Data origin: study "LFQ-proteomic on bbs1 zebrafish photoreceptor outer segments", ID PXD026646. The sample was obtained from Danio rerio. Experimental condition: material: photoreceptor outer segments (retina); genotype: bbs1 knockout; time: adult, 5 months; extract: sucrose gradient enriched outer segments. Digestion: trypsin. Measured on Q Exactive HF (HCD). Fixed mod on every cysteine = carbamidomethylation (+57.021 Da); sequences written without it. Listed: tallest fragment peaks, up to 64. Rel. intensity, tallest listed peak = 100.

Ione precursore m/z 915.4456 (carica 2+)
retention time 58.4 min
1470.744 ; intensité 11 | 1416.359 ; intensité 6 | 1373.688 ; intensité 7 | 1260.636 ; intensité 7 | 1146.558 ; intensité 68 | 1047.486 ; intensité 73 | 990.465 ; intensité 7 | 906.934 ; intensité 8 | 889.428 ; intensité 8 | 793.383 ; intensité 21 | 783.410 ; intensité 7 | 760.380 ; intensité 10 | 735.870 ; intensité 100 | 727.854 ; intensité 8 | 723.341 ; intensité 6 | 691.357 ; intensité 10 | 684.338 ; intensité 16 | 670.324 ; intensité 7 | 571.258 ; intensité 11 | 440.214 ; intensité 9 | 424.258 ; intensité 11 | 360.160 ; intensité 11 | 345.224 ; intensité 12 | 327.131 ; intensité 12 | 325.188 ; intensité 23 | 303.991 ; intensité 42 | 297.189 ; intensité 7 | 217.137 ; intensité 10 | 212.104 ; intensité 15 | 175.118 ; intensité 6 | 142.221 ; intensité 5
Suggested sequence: IMDPNIVGTEHYDVAR
Certainty: 0.99
Molecular formula: C79H124N22O26S; Theoretical neutral mass: 1828.8778 Da; Error: -0.6 ppm; Matched intensity: 82%; Backbone bonds with an ion: 11 of 15; Protein's organism: Danio rerio; Observed mass: 1828.877 Da; Residues the ladder does not order: I1-M2, H11-D13, V14-A15
Annotation:
1470.744 ; intensité 11 [y13] | 1416.359 ; intensité 6 [none] | 1373.688 ; intensité 7 [y12] | 1260.636 ; intensité 7 [none] | 1146.558 ; intensité 68 [y10] | 1047.486 ; intensité 73 [y9] | 990.465 ; intensité 7 [y8] | 906.934 ; intensité 8 [p-NH3^2+] | 889.428 ; intensité 8 [y7] | 793.383 ; intensité 21 [y14^2+] | 783.410 ; intensité 7 [b7] | 760.380 ; intensité 10 [y6] | 735.870 ; intensité 100 [y13^2+] | 727.854 ; intensité 8 [none] | 723.341 ; intensité 6 [none] | 691.357 ; intensité 10 [none] | 684.338 ; intensité 16 [b6] | 670.324 ; intensité 7 [none] | 571.258 ; intensité 11 [b5] | 440.214 ; intensité 9 [DPNI internal] | 424.258 ; intensité 11 [PNIV internal] | 360.160 ; intensité 11 [b3] | 345.224 ; intensité 12 [y3] | 327.131 ; intensité 12 [DPN internal] | 325.188 ; intensité 23 [PNI internal] | 303.991 ; intensité 42 [none] | 297.189 ; intensité 7 [none] | 217.137 ; intensité 10 [a2] | 212.104 ; intensité 15 [PN internal] | 175.118 ; intensité 6 [y1] | 142.221 ; intensité 5 [none]